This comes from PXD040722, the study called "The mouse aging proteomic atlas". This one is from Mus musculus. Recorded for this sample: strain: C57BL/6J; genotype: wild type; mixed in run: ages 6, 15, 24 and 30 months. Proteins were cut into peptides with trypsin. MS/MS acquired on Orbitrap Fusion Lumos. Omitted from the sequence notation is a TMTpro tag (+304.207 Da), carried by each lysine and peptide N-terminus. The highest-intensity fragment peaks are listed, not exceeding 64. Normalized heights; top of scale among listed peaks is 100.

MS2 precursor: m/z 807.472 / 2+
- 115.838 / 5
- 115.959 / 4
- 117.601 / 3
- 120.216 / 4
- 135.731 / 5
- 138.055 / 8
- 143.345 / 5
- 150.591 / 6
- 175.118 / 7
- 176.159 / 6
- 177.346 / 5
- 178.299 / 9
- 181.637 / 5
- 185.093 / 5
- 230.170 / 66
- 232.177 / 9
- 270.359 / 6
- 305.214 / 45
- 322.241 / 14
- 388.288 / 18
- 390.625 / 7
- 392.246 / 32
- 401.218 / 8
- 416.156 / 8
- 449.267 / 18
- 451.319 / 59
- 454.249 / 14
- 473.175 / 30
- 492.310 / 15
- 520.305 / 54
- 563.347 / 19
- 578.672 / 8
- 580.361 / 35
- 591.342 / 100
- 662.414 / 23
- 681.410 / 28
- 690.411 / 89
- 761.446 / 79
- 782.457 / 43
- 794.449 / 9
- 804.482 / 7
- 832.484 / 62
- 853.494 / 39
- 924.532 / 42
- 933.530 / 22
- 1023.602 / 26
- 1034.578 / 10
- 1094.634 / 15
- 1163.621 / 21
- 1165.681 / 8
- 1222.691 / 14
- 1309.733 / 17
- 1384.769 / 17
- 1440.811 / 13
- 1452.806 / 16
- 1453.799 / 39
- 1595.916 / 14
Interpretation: SGAAVAATTEK
Estimated probability: 0.99
Mods: only the fixed ones
Calculated mass: 1612.9281 Da
Bond coverage: 10 of 10
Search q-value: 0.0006
Species: Mus musculus
Measured neutral mass: 1612.929 Da
Order taken from the database: none
Ion assignments:
mz,ion
451.319,y1
580.361,y2
681.410,y3
782.457,y4
853.494,y5
924.532,y6
1023.602,y7
1094.634,y8
1165.681,y9
1222.691,y10
392.246,b1
449.267,b2
520.305,b3
591.342,b4
690.411,b5
761.446,b6
832.484,b7
933.530,b8
1034.578,b9
1163.621,b10
492.310,a3
563.347,a4
662.414,a5
305.214,intact tag